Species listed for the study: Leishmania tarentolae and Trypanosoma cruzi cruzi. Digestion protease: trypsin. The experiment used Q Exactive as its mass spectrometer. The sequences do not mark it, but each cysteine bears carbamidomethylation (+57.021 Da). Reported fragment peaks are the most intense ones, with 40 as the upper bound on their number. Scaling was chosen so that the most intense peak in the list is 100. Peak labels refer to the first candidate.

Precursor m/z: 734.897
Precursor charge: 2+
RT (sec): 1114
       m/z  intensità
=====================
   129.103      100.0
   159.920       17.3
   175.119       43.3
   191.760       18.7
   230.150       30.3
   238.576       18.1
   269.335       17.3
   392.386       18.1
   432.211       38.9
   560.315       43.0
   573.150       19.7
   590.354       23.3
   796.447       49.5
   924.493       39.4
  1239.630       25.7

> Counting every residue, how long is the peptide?
12 residues long.

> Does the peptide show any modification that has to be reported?
None.

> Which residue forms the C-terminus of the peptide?
Arginine [R].

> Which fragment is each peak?
y1 +R 175.12
y4 +KQE 560.32
y6 +HV 796.45
y7 +Q 924.49
y10 +SDI 1239.63
b2 +TK 230.15
b4 +SD 432.21

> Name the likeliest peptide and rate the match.
TKSDIQHVKQER (prob. 99%)